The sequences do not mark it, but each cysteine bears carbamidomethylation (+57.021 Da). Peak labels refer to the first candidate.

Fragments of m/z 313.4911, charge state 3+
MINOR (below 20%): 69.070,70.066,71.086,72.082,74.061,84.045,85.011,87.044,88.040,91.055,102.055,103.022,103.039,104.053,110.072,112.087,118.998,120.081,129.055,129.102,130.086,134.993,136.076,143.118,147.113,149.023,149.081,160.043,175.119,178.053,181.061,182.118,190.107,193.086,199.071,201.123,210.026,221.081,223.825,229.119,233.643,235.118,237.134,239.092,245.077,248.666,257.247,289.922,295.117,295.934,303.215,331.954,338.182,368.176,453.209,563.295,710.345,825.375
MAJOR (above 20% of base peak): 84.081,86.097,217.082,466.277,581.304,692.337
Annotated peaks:
  147.113 y1
  74.061 y1(2+)
  303.215 y2
  466.277 y3
  233.643 y3(2+)
  581.304 y4
  710.345 y5
  825.375 y6
  229.119 b2
  129.102 y1-H2O
  130.086 y1-NH3
  563.295 y4-H2O
  692.337 y5-H2O
  201.123 a2
  217.082 internal-DE-CO
  245.077 internal-DE
  84.045 immonium E-H2O
  84.081 immonium K-NH3
  86.097 immonium L/I
  88.040 immonium D
  102.055 immonium E
  112.087 immonium R-NH3
  136.076 immonium Y
Proposed sequence: IDEDYRK
Match probability: 99%
Precursor error: +1.0 ppm
Source protein: Nucleoporin NUP157 (NUP157, P40064)
Measured neutral mass: 937.451 Da
Order not fixed by the main ion series: none

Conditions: The study covers Chlamydomonas reinhardtii and Saccharomyces cerevisiae. Recorded for this sample: material: cell lysate; medium: full medium with 2% glucose; extract: GFP-Trap co-immunoprecipitation, on-bead tryptic digest. Digested with trypsin. The instrument used was Q Exactive HF. The peak lists were processed by MaxQuant, which moves fragments of known charge to their 1+ m/z.